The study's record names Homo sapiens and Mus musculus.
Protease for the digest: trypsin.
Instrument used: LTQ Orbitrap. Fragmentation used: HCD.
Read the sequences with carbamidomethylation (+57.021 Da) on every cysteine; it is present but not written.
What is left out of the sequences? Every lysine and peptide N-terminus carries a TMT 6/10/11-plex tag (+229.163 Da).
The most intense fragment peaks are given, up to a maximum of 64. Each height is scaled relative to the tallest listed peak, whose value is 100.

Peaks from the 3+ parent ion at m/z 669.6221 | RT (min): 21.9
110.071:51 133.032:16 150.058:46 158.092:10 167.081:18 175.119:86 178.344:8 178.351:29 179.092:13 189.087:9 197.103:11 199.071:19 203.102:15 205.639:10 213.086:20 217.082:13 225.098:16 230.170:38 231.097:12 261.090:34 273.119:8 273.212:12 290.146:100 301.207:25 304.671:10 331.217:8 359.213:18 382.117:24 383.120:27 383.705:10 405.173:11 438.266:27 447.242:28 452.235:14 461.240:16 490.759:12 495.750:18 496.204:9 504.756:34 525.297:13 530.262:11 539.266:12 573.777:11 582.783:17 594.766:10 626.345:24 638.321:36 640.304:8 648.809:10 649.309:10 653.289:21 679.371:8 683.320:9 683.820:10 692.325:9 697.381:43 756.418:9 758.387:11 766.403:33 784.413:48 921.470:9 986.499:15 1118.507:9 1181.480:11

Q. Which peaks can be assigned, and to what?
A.
150.06 y1+ +M
301.21 b1+ +A
438.27 b2+ +H
525.30 b3+ +S
626.35 b4+ +T
697.38 b5+ +A
784.41 b6+ +S
921.47 b7+ +H
461.24 b7++
504.76 b8++ +S
648.81 b11++ +SSN
692.33 b12++ +S
261.09 y2-H2O+
304.67 b4-H2O++
679.37 b5-H2O+
766.40 b6-H2O+
383.71 b6-H2O++
452.24 b7-H2O++
495.75 b8-H2O++
539.27 b9-H2O++
582.78 b10-H2O++
683.32 b12-H2O++
273.21 a1+
756.42 a6+
189.09 int. ST
197.10 int. HS-CO
199.07 int. SE-H2O
203.10 int. TE-CO
213.09 int. TE-H2O
217.08 int. SE
225.10 int. HS
231.10 int. TE
110.07 immonium H
230.17 tag ion
649.31 b11++ isotope
683.82 b12-H2O++ isotope

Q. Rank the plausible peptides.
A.
1. AHSTASHSSSNSEDTEM [99%]

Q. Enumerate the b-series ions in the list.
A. b1, b2, b3, b4, b5, b6, b7, b8, b11 and b12.

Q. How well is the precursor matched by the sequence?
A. The m/z should be 669.6235 in theory, so the error is -2.1 ppm.

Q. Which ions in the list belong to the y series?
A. y1.